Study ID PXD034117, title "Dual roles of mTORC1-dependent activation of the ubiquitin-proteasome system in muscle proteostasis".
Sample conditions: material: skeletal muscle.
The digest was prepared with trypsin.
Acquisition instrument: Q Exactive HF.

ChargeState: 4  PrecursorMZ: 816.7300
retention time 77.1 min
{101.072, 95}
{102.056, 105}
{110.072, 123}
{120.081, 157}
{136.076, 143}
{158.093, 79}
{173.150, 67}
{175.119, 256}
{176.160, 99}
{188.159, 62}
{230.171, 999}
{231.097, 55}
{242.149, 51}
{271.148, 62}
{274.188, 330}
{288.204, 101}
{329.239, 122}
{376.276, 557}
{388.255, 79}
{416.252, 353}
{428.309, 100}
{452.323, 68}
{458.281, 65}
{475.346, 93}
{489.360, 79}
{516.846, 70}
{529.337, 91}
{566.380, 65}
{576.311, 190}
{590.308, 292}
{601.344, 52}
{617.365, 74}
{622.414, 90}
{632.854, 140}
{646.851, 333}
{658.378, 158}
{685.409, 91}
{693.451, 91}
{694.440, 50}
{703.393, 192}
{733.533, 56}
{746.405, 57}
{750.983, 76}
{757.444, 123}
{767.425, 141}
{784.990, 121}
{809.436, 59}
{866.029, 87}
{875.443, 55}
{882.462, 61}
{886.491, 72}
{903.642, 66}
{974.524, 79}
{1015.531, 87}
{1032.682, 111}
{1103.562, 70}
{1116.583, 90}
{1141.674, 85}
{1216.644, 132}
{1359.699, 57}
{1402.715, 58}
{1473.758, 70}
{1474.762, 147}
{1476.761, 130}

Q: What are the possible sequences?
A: [TMT6plex]-EK[TMT6plex]DTSC[Carbamidomethyl]LLQTELQQVEGLK[TMT6plex]K[TMT6plex] - near certain

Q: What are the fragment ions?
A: 101.072 -> Imm-Q | 102.056 -> Imm-E | 230.171 -> whole tag | 376.276 -> y1 | 416.252 -> b3^2 | 452.323 -> y4^2 | 516.846 -> y5^2 | 566.380 -> y6^2 | 590.308 -> b6^2 | 646.851 -> b7^2 | 694.440 -> y8^2 | 703.393 -> b8^2 | 733.533 -> y2 | 750.983 -> y9^2 | 767.425 -> b9^2 | 809.436 -> b10-17^2 | 866.029 -> y11^2 | 882.462 -> b11^2 | 903.642 -> y4 | 1032.682 -> y5

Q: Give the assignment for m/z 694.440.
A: The peak at m/z 694.440 comes from y8^2, that is, the last 8 residues (QQVEGLKK), charge 2+.

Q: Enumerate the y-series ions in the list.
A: y1, y2, y4, y5, y6, y8, y9 and y11.

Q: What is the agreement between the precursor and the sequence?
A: The theoretical value, m/z 816.7227, yields a relative error of +8.9 ppm.

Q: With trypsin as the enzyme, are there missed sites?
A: 2, namely after K2 and K19.